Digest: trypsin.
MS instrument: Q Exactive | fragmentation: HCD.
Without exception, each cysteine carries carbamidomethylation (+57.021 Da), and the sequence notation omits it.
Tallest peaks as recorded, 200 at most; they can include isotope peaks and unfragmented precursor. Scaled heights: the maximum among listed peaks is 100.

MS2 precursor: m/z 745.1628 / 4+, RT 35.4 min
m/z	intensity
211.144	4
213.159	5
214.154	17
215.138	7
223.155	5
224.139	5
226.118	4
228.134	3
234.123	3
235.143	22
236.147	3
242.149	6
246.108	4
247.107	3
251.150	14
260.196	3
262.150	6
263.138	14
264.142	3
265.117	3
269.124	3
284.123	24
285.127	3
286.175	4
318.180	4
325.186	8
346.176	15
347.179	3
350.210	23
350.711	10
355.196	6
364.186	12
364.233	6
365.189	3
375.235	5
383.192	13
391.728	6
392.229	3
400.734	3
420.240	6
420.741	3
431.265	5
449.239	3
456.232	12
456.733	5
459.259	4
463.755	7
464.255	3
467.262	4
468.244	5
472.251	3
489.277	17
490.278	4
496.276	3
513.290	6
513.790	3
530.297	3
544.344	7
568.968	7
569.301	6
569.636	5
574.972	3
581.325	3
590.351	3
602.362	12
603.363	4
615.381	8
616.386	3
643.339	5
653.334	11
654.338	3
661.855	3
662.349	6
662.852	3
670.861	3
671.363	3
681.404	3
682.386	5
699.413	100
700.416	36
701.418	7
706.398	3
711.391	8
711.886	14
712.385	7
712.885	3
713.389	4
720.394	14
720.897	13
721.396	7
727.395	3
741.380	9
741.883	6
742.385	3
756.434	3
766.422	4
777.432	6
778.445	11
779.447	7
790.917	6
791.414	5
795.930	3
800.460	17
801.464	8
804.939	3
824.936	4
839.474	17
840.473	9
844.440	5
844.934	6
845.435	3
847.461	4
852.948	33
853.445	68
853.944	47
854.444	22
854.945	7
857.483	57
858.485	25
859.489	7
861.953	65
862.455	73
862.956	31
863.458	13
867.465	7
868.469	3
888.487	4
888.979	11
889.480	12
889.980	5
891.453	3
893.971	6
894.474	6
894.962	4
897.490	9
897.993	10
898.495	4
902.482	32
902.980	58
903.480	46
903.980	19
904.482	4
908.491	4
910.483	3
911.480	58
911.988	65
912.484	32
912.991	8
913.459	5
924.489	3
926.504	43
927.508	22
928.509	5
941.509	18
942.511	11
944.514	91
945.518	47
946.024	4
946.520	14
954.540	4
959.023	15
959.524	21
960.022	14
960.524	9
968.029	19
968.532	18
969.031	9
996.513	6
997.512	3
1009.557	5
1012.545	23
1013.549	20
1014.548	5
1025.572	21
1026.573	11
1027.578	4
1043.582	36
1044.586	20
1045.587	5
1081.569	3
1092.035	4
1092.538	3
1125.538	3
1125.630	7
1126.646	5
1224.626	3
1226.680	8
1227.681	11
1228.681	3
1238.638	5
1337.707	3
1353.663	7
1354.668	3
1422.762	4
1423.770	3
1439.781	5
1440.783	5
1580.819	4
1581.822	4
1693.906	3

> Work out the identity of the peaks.
262.15 [y2], 375.24 [y3], 489.28 [y4], 602.36 [y5], 699.41 [y6], 350.21 [y6^2], 800.46 [y7], 400.73 [y7^2], 857.48 [y8], 944.51 [y9], 1043.58 [y10], 954.54 [y18^2], 242.15 [b2], 727.40 [b6], 670.86 [b11^2], 1439.78 [b12], 720.39 [b12^2], 861.95 [b15^2], 574.97 [b15^3], 911.48 [b16^2], 968.03 [b17^2], 472.25 [y4-NH3], 681.40 [y6-H2O], 682.39 [y6-NH3], 391.73 [y7-H2O^2], 839.47 [y8-H2O], 420.24 [y8-H2O^2], 926.50 [y9-H2O], 463.76 [y9-H2O^2], 1025.57 [y10-H2O], 513.29 [y10-H2O^2], 224.14 [b2-H2O], 467.26 [b4-H2O], 468.24 [b4-NH3], 581.33 [b5-NH3], 355.20 [b6-H2O^2], 661.86 [b11-H2O^2], 662.35 [b11-NH3^2], 1422.76 [b12-NH3], 711.39 [b12-H2O^2], 711.89 [b12-NH3^2], 795.93 [b14-NH3^2], 852.95 [b15-H2O^2], 853.45 [b15-NH3^2], 902.48 [b16-H2O^2], 902.98 [b16-NH3^2], 959.02 [b17-H2O^2], 959.52 [b17-NH3^2], 214.15 [a2], 211.14 [internal PI], 213.16 [internal VI], 215.14 [internal TL], 228.13 [internal LN], 246.11 [internal SGT], 284.12 [internal PAD], 325.19 [internal PIN], 383.19 [internal VPAD], 496.28 [internal PADVI], 285.13 [internal PAD isotope], 350.71 [y6^2 isotope], 392.23 [y7-H2O^2 isotope], 420.74 [y8-H2O^2 isotope], 464.26 [y9-H2O^2 isotope], 490.28 [y4 isotope], 513.79 [y10-H2O^2 isotope], 603.36 [y5 isotope], 662.85 [b11-NH3^2 isotope], 671.36 [b11^2 isotope], 700.42 [y6 isotope], 701.42 [y6 2nd isotope], 712.39 [b12-NH3^2 isotope], 712.89 [b12-NH3^2 2nd isotope], 713.39 [b12-NH3^2 3rd isotope], 720.90 [b12^2 isotope], 721.40 [b12^2 2nd isotope], 801.46 [y7 isotope], 840.47 [y8-H2O isotope], 853.94 [b15-NH3^2 isotope], 854.44 [b15-NH3^2 2nd isotope], 854.95 [b15-NH3^2 3rd isotope], 858.49 [y8 isotope], 859.49 [y8 2nd isotope], 862.46 [b15^2 isotope], 862.96 [b15^2 2nd isotope], 863.46 [b15^2 3rd isotope], 903.48 [b16-NH3^2 isotope], 903.98 [b16-NH3^2 2nd isotope], 904.48 [b16-NH3^2 3rd isotope], 911.99 [b16^2 isotope], 912.48 [b16^2 2nd isotope], 912.99 [b16^2 3rd isotope], 927.51 [y9-H2O isotope], 928.51 [y9-H2O 2nd isotope], 945.52 [y9 isotope], 946.52 [y9 2nd isotope], 960.02 [b17-NH3^2 isotope], 960.52 [b17-NH3^2 2nd isotope], 968.53 [b17^2 isotope], 969.03 [b17^2 2nd isotope], 1026.57 [y10-H2O isotope], 1027.58 [y10-H2O 2nd isotope], 1044.59 [y10 isotope], 1045.59 [y10 2nd isotope], 1423.77 [b12-NH3 isotope], 1440.78 [b12 isotope]

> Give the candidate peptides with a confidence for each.
QIKDLEETLNRVPADVIVSGTPINISR, 99%

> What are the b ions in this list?
b2, b6, b11, b12, b15, b16 and b17.

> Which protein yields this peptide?
CobW/HypB/UreG nucleotide-binding domain-containing protein (COPRO5265_1089, B5Y9F3, Coprothermobacter proteolyticus), residues 379 to 405.

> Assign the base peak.
The identity of the m/z 699.413 peak is y6: the last 6 residues (PINISR), charge 1+.

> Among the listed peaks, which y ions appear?
y2, y3, y4, y5, y6, y7, y8, y9, y10 and y18.